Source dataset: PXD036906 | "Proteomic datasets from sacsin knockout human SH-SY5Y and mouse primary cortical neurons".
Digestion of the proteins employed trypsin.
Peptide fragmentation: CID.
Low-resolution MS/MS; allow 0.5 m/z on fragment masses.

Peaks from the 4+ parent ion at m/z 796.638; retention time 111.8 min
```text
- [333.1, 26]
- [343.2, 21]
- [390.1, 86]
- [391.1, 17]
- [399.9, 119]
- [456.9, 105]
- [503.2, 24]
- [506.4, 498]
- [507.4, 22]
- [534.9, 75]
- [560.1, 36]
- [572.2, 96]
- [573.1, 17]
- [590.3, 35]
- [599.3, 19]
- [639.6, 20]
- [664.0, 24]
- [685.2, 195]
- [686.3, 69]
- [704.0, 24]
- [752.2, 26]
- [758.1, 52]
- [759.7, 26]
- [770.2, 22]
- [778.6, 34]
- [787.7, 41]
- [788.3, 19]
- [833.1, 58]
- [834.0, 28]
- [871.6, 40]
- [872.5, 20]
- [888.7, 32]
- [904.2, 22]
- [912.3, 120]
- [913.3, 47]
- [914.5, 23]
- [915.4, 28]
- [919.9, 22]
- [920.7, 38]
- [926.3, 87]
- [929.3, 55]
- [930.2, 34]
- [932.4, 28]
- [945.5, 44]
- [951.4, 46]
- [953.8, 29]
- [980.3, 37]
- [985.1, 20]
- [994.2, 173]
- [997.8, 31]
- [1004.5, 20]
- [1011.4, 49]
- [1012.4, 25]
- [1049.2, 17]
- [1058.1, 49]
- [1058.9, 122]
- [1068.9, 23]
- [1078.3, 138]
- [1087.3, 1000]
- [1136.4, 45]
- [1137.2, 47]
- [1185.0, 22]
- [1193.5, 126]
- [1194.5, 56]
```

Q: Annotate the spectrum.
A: {"333.1": "y3+", "390.1": "y4+", "503.2": "y5+", "833.1": "y8+", "904.2": "y9+", "929.3": "y17++", "1058.9": "y19++", "1087.3": "y20++", "1136.4": "y21++", "1193.5": "y22++", "572.2": "b3+", "685.2": "b4+", "399.9": "b5++", "912.3": "b6+", "456.9": "b6++", "1011.4": "b7+", "506.4": "b7++", "994.2": "y18++ or b7-NH3+", "1078.3": "y20-NH3++ or y20-H2O++", "391.1": "y4+ isotope", "573.1": "b3+ isotope", "686.3": "b4+ isotope", "834.0": "y8+ isotope", "913.3": "b6+ isotope", "1012.4": "b7+ isotope"}

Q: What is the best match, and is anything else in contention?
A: [TMT6plex]-TLQLLNVGEEDDGEYTC[Carbamidomethyl]LAENSLGSAR
Est. probability: 0.99

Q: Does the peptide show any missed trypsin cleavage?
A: Missed cleavages: none.

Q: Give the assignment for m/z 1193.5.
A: Identity of m/z 1193.5: y22++ - the last 22 residues (NVGEEDDGEYTCLAENSLGSAR), charge 2+.

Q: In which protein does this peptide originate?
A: Neural cell adhesion molecule L1 (L1cam, P11627), residues 295 to 321; it is shared, with other genes numbering 1.

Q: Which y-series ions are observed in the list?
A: y3, y4, y5, y8, y9, y17, y19, y20, y21 and y22.